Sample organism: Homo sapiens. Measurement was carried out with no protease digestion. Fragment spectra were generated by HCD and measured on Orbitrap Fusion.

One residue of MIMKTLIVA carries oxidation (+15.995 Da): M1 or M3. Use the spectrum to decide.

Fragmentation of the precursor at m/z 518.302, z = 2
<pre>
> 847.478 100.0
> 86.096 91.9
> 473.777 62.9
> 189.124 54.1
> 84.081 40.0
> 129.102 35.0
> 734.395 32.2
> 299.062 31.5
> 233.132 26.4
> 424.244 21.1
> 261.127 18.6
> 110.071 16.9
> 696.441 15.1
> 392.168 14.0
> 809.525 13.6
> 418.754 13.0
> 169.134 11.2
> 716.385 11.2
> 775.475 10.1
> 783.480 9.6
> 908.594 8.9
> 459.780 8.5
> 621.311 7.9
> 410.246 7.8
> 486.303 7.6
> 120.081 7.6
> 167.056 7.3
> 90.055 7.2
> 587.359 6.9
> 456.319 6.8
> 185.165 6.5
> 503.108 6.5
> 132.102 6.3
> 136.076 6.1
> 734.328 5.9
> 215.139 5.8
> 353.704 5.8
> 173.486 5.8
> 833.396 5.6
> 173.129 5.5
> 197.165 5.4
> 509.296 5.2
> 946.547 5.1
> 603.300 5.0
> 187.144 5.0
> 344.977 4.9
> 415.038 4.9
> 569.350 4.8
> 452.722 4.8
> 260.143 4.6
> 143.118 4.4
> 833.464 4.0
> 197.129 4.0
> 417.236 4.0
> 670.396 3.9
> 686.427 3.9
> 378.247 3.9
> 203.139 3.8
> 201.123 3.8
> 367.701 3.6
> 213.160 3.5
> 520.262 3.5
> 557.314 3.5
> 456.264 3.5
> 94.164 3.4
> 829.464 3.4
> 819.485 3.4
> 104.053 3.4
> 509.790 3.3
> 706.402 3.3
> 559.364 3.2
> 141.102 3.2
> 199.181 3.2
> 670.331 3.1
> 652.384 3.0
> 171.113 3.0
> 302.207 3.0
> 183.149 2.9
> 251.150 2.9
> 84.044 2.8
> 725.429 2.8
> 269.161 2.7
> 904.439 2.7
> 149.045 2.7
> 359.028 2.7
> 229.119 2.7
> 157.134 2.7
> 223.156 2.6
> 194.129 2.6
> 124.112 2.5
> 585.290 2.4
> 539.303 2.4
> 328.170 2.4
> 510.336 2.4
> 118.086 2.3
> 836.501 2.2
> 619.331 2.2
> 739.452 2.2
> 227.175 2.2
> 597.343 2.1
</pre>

M1 is the modified position, so the peptide reads M(ox)IMKTLIVA. The ion evidence from b2 at 261.127 and y7 at 775.475 matches a modified M1 and not a modification on M3.

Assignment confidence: confident, 99%
Peak annotations:
847.478 → b7
86.096 → immonium L/I
473.777 → b8 2+
189.124 → y2
84.081 → immonium K-NH3
734.395 → b6
233.132 → a2
424.244 → b7 2+
261.127 → b2
392.168 → b3
716.385 → b6-H2O
775.475 → y7
783.480 → b7-CH4SO
621.311 → b5
486.303 → p-CH4SO 2+
90.055 → y1
456.319 → int KTLI
185.165 → int IV-CO
215.139 → int TL
509.296 → p-H2O 2+
946.547 → b8
603.300 → b5-H2O
187.144 → int TL-CO
260.143 → int MK
197.129 → b2-CH4SO
670.396 → b6-CH4SO
367.701 → b6 2+
213.160 → int IV
520.262 → b4
557.314 → b5-CH4SO
456.264 → b4-CH4SO
829.464 → b7-H2O
819.485 → a7
104.053 → immonium M
509.790 → p-NH3 2+
706.402 → a6
199.181 → int LI-CO
171.113 → y2-H2O
302.207 → y3
328.170 → b3-CH4SO
227.175 → int LI